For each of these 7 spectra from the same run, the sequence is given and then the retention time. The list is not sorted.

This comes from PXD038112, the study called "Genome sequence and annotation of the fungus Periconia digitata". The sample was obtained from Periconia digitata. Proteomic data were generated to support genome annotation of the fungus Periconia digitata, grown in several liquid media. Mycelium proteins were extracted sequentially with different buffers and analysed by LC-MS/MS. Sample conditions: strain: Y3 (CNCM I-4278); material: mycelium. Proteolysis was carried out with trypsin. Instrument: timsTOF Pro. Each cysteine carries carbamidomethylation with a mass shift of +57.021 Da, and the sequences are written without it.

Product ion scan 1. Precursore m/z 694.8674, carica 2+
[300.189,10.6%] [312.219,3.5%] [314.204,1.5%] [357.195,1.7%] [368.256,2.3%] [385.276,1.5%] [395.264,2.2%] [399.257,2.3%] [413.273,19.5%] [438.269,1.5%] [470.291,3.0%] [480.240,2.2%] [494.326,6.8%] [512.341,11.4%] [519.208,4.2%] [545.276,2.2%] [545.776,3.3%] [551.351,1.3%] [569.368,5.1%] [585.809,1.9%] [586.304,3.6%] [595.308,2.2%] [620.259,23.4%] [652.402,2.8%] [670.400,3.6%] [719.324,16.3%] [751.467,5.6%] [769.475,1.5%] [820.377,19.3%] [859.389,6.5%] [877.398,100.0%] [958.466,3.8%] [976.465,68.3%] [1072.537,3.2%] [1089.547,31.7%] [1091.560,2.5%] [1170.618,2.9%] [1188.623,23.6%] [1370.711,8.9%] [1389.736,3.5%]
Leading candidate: TVVIVGTVTDDNR
Conf.: 0.99
Runners-up: nothing close
Fragment matches: b3 (300.189); a4 (385.276); b4-H2O (395.264); b4 (413.273); b5-H2O (494.326); b5 (512.341); y4 (519.208); y10²⁺ (545.276); b6-H2O (551.351); b6 (569.368); y11-H2O²⁺ (585.809); y11-NH3²⁺ (586.304); y5 (620.259); b7-H2O (652.402); b7 (670.400); y6 (719.324); b8-H2O (751.467); b8 (769.475); y7 (820.377); y8-H2O (859.389); y8 (877.398); y9-H2O (958.466); y9 (976.465); y10 (1089.547); y11-H2O (1170.618); y11 (1188.623)
RT (min): 24.0

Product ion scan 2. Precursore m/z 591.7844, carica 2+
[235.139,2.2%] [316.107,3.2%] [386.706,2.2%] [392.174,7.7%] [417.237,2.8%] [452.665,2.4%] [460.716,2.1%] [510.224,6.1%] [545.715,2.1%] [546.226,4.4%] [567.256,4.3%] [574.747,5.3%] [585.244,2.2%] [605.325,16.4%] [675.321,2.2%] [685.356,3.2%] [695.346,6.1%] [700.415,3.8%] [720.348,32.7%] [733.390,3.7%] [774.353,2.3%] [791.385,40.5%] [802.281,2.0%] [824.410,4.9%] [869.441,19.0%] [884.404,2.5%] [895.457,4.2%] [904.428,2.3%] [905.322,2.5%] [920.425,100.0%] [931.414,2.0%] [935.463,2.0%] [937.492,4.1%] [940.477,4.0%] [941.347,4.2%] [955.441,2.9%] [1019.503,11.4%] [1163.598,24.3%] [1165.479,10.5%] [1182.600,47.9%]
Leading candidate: YVEADSTEIR
Conf.: 0.99
Runners-up: nothing close
Fragment matches: a2 (235.139); b3 (392.174); y3 (417.237); y8²⁺ (460.716); y5 (605.325); y6 (720.348); y7-NH3 (774.353); y7 (791.385); y8 (920.425); y9 (1019.503)
RT (min): 13.7

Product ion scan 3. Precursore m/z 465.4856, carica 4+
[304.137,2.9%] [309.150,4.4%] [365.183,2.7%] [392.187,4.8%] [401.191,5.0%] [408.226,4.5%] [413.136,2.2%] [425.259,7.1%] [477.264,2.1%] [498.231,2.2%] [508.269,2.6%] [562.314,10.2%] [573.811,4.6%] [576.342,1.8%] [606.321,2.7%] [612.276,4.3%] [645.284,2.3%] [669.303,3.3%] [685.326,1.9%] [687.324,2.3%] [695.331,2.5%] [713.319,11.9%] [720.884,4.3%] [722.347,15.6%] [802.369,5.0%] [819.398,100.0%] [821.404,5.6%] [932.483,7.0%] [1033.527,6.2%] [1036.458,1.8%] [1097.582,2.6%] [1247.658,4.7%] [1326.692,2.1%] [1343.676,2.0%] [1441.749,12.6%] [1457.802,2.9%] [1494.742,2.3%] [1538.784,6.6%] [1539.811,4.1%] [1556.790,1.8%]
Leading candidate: TMAPPNTITIPCHHIR
Conf.: 0.99
Runners-up: nothing close
Fragment matches: y3 (425.259); b5 (498.231); y8-H2O²⁺ (508.269); y4 (562.314); y9²⁺ (573.811); b6 (612.276); internal PCHHI (645.284); a7 (685.326); b7 (713.319); y12-H2O²⁺ (720.884); y5 (722.347); y6-NH3 (802.369); y6 (819.398); y7 (932.483); y8 (1033.527); y10 (1247.658); y11-H2O (1343.676); y13-NH3 (1538.784)
RT (min): 19.6

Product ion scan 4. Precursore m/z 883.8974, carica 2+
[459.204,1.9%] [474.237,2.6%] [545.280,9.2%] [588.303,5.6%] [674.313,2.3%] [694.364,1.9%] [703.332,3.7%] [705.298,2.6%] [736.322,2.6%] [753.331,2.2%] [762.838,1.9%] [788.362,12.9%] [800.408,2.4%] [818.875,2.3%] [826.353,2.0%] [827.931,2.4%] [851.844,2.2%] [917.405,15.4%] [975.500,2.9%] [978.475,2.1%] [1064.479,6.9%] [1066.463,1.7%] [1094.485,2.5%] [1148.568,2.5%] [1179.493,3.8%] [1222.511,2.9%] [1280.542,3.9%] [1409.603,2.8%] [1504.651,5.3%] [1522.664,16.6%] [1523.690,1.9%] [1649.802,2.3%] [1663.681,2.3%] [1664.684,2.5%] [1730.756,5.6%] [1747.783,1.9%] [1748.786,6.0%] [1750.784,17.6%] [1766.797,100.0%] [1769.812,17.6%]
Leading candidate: LMLETDFENEANNAR
Conf.: 0.99
Runners-up: nothing close
Fragment matches: y8²⁺ (459.204); y4 (474.237); y5 (545.280); b5 (588.303); y6 (674.313); b6 (703.332); y12²⁺ (705.298); y13-NH3²⁺ (753.331); y7 (788.362); y8 (917.405); y9 (1064.479); y10 (1179.493); b10 (1222.511); y11 (1280.542); y12 (1409.603); y13-H2O (1504.651); y13 (1522.664); parent (1766.797)
RT (min): 30.0

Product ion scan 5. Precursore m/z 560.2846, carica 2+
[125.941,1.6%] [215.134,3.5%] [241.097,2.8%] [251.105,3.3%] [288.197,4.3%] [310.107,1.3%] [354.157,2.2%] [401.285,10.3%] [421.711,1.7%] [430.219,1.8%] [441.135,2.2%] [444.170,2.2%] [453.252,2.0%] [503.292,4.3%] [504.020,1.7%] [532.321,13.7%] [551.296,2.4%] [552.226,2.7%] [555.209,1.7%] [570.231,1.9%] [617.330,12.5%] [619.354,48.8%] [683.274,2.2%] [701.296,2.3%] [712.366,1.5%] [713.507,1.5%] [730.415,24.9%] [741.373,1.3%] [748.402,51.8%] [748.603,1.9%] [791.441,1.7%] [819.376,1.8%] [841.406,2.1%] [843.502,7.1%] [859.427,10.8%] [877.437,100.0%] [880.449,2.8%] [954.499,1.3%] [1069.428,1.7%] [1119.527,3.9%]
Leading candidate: ELEESMLLR
Conf.: 0.99
Runners-up: nothing close
Fragment matches: a2 (215.134); y2 (288.197); b3-H2O (354.157); y3 (401.285); y7-H2O²⁺ (430.219); y4 (532.321); b5-H2O (570.231); y5 (619.354); y6 (748.402); y7-H2O (859.427); y7 (877.437)
RT (min): 29.0

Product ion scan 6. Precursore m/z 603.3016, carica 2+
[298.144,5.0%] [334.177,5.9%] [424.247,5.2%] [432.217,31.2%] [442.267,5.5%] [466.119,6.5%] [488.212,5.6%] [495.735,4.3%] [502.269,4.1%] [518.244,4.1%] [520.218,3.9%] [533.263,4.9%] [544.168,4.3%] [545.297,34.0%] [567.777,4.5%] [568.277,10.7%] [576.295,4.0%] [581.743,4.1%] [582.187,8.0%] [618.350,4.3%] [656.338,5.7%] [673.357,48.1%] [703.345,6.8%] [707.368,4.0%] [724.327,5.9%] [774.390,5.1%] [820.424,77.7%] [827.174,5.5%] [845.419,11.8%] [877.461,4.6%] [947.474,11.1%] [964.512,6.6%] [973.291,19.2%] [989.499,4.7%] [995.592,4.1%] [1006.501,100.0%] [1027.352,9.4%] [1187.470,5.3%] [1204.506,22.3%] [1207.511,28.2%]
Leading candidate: AQWFQLAGER
Conf.: 0.99
Runners-up: nothing close
Fragment matches: y4 (432.217); y5 (545.297); y9²⁺ (567.777); y6-NH3 (656.338); y6 (673.357); b6 (774.390); y7 (820.424); b7 (845.419); y8 (1006.501)
RT (min): 29.9

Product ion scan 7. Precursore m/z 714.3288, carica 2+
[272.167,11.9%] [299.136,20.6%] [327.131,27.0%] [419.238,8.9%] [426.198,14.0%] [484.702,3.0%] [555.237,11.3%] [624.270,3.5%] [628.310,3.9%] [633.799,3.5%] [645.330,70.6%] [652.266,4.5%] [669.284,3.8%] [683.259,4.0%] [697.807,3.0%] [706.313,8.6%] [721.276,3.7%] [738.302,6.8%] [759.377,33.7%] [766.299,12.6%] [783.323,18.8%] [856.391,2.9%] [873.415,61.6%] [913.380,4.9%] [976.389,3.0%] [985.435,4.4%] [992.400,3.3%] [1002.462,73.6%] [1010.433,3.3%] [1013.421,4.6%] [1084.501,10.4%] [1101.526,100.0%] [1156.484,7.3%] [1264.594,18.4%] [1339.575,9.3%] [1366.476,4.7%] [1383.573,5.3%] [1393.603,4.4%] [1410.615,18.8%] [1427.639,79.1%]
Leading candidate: YYVENNPEFPR
Conf.: 0.99
Runners-up: nothing close
Fragment matches: y2 (272.167); a2 (299.136); b2 (327.131); y3 (419.238); b3 (426.198); b4 (555.237); y5-NH3 (628.310); y5 (645.330); b5-NH3 (652.266); b5 (669.284); y6 (759.377); b6-NH3 (766.299); b6 (783.323); y7-NH3 (856.391); y7 (873.415); y8-NH3 (985.435); b8-NH3 (992.400); y8 (1002.462); y9-NH3 (1084.501); y9 (1101.526); b9 (1156.484); y10 (1264.594); parent (1427.639)
RT (min): 22.6